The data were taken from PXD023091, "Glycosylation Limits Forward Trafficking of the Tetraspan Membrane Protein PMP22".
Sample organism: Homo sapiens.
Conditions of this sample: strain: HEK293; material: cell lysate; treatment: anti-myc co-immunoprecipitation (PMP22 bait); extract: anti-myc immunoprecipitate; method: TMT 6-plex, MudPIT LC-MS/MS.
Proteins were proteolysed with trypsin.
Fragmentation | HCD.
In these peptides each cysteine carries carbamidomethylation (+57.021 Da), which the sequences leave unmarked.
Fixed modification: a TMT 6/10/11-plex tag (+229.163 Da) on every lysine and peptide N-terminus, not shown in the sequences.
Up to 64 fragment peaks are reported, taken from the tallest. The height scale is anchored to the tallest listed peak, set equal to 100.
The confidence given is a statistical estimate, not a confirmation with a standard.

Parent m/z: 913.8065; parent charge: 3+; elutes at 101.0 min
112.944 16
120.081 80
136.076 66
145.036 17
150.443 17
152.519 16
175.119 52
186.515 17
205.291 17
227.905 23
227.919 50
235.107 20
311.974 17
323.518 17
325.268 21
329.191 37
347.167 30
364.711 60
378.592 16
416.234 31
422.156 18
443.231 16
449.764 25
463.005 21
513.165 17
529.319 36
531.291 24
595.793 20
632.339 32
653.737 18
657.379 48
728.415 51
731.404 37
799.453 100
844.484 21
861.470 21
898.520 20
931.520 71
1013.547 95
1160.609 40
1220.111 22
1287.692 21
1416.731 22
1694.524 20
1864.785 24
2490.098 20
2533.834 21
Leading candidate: DALQAAVDFYEENLSLVTALGDR
Chance of being right: 0.99
Mass error: +0.4 ppm; Matched intensity: 60%; Bonds covered: 17 of 22; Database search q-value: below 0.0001; Source protein: G-protein-signaling modulator 2 (GPSM2, P81274); Location: 176-198; Organism: Homo sapiens; Precursor neutral mass: 2738.398 Da; Stretches of unproven order: D1-A2, E12-L14, A19-L20, G21-D22
Peak labels:
120.081  F immonium
136.076  Y immonium
175.119  y1
347.167  y3
416.234  b2
422.156  internal YEE
529.319  b3
531.291  y5
632.339  y6
657.379  b4
728.415  b5
731.404  y7
799.453  b6
844.484  y8
898.520  b7
931.520  y9
1013.547  b8
1160.609  b9
1287.692  y12
1416.731  y13